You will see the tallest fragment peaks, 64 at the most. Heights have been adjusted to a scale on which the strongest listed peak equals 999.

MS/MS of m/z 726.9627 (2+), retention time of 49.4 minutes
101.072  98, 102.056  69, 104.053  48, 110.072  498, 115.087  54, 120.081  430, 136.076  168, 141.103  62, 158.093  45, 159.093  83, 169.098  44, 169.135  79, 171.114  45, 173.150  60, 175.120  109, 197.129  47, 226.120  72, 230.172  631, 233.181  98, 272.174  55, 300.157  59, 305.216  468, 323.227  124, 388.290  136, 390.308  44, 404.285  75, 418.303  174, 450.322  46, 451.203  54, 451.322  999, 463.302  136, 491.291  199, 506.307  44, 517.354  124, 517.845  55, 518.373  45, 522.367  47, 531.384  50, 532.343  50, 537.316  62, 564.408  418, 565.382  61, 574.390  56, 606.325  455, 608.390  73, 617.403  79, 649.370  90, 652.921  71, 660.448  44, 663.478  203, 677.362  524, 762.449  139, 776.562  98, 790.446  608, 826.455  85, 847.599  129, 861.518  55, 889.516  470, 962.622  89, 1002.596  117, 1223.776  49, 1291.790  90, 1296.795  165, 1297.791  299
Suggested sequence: [+304.2071]-WDALVIK[+304.2071]
How sure: 70%
Competing matches: [+304.2071]-WDALVLK[+304.2071] (25%)
Measured neutral mass: 1451.911 Da
Marked peaks, assuming the first: 159.093 immonium W, 300.157 internal-DAL, 305.216 tag ion, 451.322 y1, 463.302 a1, 564.408 y2, 606.325 b2, 649.370 a3, 663.478 y3, 677.362 b3, 762.449 a4, 776.562 y4, 790.446 b4, 847.599 y5, 861.518 a5, 889.516 b5, 962.622 y6, 1002.596 b6

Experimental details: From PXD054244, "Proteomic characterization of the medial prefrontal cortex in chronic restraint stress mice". The sample was obtained from Mus musculus. Recorded for this sample: material: medial prefrontal cortex. For digestion, trypsin was used. MS instrument: Orbitrap Fusion Lumos.